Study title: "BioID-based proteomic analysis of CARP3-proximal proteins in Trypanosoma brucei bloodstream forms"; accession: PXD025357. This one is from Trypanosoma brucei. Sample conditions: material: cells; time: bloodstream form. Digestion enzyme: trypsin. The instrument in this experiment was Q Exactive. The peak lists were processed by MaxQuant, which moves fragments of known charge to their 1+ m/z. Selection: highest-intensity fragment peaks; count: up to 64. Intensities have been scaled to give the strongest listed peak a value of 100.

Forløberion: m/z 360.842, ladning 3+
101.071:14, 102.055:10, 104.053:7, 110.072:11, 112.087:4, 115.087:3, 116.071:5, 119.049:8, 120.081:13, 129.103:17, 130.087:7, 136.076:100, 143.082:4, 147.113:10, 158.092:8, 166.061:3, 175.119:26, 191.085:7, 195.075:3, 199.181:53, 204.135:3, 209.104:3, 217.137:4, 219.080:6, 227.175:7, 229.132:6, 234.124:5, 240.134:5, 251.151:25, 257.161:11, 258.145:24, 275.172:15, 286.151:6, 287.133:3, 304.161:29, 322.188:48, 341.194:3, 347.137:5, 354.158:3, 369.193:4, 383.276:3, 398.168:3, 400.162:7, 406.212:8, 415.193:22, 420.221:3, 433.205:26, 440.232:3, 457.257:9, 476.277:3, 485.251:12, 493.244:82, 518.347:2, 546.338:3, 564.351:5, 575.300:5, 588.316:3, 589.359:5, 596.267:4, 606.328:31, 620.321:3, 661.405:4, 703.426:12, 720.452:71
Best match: LHAYYEER
Match probability: 99%
PTMs: none
Chemical formula: C49H69N13O15
Matched intensity: 40%
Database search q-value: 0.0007
Source protein: PX domain-containing protein (Tb07.26A24.860, Q57X66)
Position in protein: 469-476
Precursor neutral mass: 1079.504 Da
Interpreted peaks: immonium E at 102.06, immonium H at 110.07, immonium R-NH3 at 112.09, immonium Y at 136.08, y1-NH3 at 158.09, y1 at 175.12, b4-H2O(2+) at 234.12, b2 at 251.15, y2-H2O at 286.15, y2-NH3 at 287.13, y2 at 304.16, b3 at 322.19, y3-H2O at 415.19, y3 at 433.21, a4 at 457.26, b4 at 485.25, y4 at 596.27